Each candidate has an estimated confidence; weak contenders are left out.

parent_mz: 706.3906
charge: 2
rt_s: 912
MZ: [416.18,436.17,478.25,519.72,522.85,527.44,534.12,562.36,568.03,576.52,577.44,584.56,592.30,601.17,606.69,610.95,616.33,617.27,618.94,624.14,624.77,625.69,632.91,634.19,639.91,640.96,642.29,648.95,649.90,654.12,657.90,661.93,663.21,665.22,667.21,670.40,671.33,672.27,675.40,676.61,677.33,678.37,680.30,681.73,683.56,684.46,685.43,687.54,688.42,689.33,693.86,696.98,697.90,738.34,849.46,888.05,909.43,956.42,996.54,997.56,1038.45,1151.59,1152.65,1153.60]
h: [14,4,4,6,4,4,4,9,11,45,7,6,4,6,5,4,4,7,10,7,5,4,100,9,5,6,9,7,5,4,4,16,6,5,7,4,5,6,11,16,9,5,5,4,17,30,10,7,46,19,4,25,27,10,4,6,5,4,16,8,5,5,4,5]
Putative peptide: MKRPPKGNEILE (0.99)
Mods: none; Elemental formula: C61H106N18O18S; Precursor mass error: +0.9 ppm; Intensity explained: 32%; Backbone bonds with an ion: 7 of 11; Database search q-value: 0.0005; Species: Mus musculus; Measured neutral mass: 1410.767 Da
Annotation: 416.18 = b3, 576.52 = b10++ or y10++, 592.30 = b5-H2O, 617.27 = y5, 632.91 = b11++, 738.34 = b6, 909.43 = b8, 996.54 = y9, 997.56 = y9 iso1, 1038.45 = b9, 1151.59 = b10

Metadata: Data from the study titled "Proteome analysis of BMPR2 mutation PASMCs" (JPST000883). Derived from Mus musculus. The sample: material: pulmonary artery smooth muscle cells; treatment: hypoxia. The protease here was trypsin. What were the spectra measured on? Orbitrap Fusion ETD. Fragment m/z values are accurate only to about 0.5.